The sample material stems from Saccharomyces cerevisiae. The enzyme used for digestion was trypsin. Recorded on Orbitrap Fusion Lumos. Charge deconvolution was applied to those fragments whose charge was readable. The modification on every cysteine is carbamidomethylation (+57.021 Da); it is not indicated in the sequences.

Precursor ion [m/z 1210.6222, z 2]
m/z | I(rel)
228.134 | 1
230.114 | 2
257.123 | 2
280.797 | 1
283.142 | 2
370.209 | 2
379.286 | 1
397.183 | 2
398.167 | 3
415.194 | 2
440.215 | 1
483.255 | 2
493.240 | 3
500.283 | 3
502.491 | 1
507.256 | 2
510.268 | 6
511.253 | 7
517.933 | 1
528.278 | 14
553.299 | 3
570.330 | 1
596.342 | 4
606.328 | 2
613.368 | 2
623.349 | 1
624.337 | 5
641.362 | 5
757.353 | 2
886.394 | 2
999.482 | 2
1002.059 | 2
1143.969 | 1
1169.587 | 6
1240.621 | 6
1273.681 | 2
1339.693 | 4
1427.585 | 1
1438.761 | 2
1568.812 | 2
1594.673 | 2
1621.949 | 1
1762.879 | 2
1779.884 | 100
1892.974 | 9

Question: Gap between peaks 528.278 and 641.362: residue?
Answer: The gap is 113.084, which matches leucine or isoleucine (L/I), residue mass 113.084.

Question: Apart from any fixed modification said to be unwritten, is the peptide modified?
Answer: No.

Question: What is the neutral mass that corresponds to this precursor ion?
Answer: Take the m/z, subtract 1.00728, multiply what remains by 2, and you get 2419.230 Da.

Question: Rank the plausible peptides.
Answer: {"SAAANLIPDEVVAGLIESYSSWK": "99%"}

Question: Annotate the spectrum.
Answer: {"228.134": "internal NL", "230.114": "b3", "257.123": "internal AAN", "283.142": "b4-18", "370.209": "internal AANL", "397.183": "b5-18", "398.167": "b5-17", "415.194": "b5", "500.283": "a6", "507.256": "y4", "510.268": "b6-18", "511.253": "b6-17", "528.278": "b6", "613.368": "a7", "623.349": "b7-18", "624.337": "b7-17", "641.362": "b7", "757.353": "y6", "886.394": "y7", "999.482": "y8", "1169.587": "y10", "1240.621": "y11", "1339.693": "y12", "1438.761": "y13", "1779.884": "y16", "1892.974": "y17"}